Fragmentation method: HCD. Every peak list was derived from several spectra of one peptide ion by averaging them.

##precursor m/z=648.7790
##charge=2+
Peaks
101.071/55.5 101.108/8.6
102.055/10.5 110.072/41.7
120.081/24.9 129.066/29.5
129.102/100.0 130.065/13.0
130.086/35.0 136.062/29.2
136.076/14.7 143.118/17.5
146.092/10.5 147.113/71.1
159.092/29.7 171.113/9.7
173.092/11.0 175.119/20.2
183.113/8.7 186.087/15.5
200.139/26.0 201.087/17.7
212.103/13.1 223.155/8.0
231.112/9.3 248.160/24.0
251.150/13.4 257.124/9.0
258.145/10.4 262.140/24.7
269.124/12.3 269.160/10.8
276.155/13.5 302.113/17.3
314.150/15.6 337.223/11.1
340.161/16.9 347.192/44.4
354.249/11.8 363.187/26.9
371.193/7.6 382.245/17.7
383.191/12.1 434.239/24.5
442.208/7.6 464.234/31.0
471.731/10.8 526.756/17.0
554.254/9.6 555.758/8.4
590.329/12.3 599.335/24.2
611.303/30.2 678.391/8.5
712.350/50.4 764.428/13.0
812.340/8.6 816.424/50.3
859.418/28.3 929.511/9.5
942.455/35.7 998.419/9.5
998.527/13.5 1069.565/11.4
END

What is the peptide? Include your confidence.
AGQT[Phospho]FTFTTDK
Conf.: 99%

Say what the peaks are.
101.071 (a2); 101.108 (immonium K); 120.081 (immonium F); 129.066 (b2); 129.102 (y1-18); 130.086 (y1-17); 147.113 (y1); 257.124 (b3); 262.140 (y2); 340.161 (b4-98); 363.187 (y3); 464.234 (y4); 471.731 (y8-98^2+); 611.303 (y5); 712.350 (y6); 859.418 (y7); 942.455 (y8-98)

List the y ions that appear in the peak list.
y1, y2, y3, y4, y5, y6 and y7.